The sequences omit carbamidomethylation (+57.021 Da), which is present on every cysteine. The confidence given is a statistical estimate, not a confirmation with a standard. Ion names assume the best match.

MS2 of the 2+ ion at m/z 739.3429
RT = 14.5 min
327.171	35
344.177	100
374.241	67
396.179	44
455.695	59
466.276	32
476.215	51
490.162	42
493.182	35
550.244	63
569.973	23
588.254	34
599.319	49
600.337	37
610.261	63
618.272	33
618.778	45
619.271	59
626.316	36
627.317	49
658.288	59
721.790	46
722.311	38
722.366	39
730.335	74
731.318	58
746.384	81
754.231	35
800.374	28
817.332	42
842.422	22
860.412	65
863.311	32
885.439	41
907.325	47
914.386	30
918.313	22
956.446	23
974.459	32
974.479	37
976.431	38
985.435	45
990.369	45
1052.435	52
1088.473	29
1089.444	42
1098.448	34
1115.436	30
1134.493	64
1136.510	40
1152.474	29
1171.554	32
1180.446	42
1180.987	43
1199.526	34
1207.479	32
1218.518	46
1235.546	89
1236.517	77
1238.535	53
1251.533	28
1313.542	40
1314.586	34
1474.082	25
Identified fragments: y5 at 599.319, y6 at 746.384, y7 at 860.412, y8 at 974.479, y9 at 1134.493, y10 at 1235.546, y10^2 at 618.272, b3 at 344.177, y4-H2O at 466.276, y7-H2O at 842.422, y8-H2O at 956.446, y10-NH3 at 1218.518, b11-H2O at 1313.542, p-H2O^2 at 730.335, y10^2 isotope at 618.778
Call: EITCNNFDHTVK
Match confidence: 0.99
Modified residues: only the fixed ones; Chemical formula: C62H96N18O22S; Calculated monoisotopic mass: 1476.6667 Da; Explained intensity: 28%; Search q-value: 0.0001; Source protein: Structural maintenance of chromosomes flexible hinge domain-containing protein 1 (Smchd1, Q6P5D8); Protein positions: 81-92; Stretches of unproven order: E1-I2, D8-K12

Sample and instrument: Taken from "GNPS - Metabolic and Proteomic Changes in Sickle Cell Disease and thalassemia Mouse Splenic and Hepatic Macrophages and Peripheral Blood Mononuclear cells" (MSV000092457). Organism of origin: Mus musculus. Recorded for this sample: material: spleen macrophages; health: beta-thalassemia; genotype: Hbbth3/+ (heterozygous beta1/beta2 globin deletion). Peptides were produced with trypsin as the protease. Instrument: timsTOF Pro 2.